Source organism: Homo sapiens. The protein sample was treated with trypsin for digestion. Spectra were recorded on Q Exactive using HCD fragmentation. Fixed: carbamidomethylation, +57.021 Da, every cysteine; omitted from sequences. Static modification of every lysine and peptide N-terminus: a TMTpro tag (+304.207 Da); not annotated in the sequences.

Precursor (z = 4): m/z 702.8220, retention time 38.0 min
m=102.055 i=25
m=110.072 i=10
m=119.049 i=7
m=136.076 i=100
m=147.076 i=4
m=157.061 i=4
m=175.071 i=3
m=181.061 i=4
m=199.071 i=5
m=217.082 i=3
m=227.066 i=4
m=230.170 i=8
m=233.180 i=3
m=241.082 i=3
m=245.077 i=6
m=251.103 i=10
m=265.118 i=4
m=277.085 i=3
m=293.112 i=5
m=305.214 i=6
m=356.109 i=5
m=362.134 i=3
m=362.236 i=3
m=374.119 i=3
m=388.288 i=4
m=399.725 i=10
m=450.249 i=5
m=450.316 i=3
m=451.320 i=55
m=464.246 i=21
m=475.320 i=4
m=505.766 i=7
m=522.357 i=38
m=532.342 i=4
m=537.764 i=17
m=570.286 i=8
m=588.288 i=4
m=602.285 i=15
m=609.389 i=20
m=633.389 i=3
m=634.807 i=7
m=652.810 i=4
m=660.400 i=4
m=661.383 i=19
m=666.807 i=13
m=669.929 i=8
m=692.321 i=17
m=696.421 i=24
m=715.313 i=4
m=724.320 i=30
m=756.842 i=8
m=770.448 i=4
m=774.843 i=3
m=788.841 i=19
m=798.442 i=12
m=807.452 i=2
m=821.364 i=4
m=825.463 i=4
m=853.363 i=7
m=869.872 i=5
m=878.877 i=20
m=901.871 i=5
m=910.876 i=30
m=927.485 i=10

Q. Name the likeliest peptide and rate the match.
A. GLGEHEM[Oxidation]EEDEEDYESSAK
Match probability: 0.99

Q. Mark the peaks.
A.
  102.055 immonium E
  110.072 immonium H
  136.076 immonium Y
  147.076 int SS-CO
  157.061 int SS-H2O
  175.071 int SS
  199.071 int ES-H2O
  217.082 int ES
  227.066 int ED-H2O
  245.077 int ED
  265.118 int YE-CO
  277.085 int EM[Oxidation]
  293.112 int YE
  305.214 cleaved tag
  356.109 int EED-H2O
  362.236 b1
  374.119 int EED
  399.725 b5^2+
  451.320 y1
  464.246 b6^2+
  475.320 b2
  522.357 y2
  532.342 b3
  537.764 b7^2+
  602.285 b8^2+
  609.389 y3
  633.389 a4
  661.383 b4
  666.807 b9^2+
  696.421 y4
  715.313 b10-H2O^2+
  724.320 b10^2+
  770.448 a5
  788.841 b11^2+
  798.442 b5
  807.452 y5-H2O
  825.463 y5
  853.363 b12^2+
  901.871 b13-H2O^2+
  910.876 b13^2+
  927.485 b6

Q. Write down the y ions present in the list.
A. y1, y2, y3, y4 and y5.

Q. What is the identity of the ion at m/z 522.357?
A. m/z: 522.357 | Ion: y2 | Description: the last 2 residues (AK), charge 1+

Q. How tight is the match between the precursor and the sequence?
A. Since the calculated m/z is 702.8217, the error works out to +0.4 ppm.

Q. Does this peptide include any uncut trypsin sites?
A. No site was missed.